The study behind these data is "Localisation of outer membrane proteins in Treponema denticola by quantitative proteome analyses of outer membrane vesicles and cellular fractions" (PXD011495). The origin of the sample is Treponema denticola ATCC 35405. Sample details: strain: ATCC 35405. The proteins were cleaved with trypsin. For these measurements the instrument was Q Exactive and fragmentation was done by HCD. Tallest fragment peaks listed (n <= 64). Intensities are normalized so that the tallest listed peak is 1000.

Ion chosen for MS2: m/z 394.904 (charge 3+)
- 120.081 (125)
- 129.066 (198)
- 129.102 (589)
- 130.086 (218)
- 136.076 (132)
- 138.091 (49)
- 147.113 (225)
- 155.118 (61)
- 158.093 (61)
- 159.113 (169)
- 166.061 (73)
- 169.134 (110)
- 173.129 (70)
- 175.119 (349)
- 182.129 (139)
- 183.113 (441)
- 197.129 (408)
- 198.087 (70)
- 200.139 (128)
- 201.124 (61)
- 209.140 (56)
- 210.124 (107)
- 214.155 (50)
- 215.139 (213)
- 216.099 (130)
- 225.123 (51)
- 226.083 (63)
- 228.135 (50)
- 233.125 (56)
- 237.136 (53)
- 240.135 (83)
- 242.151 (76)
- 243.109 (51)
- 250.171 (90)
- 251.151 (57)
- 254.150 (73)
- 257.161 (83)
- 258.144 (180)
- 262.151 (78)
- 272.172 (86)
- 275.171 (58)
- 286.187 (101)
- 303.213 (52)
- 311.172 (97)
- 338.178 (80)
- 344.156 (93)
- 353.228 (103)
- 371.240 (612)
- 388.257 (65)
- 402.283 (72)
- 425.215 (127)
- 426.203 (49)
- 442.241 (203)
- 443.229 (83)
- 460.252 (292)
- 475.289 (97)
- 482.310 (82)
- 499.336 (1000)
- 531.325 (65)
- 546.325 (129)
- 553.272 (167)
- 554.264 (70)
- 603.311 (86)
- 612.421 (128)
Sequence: QVTNQLPVRK
Match confidence: very strong
Modifications: none
Calculated mass: 1181.6881 Da
Explained intensity: 39%
Backbone bonds with an ion: 7 of 9
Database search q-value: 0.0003
Source protein: Protease complex-associated polypeptide (prcA, F7ITJ4)
Protein positions: 75-84
Taxon: Treponema denticola
Precursor neutral mass: 1181.690 Da
Marked peaks: y1 at 147.113, y2 at 303.213, y3 at 402.283, y4 at 499.336, y4^2+ at 250.171, y5 at 612.421, b2 at 228.135, b4 at 443.229, y1-H2O at 129.102, y1-NH3 at 130.086, y2-NH3 at 286.187, y4-NH3 at 482.310, b2-H2O at 210.124, b3-H2O at 311.172, b4-H2O at 425.215, b4-NH3 at 426.203, b5-H2O at 553.272, b5-NH3 at 554.264, a2 at 200.139, internal TNQ at 344.156, internal PVR at 353.228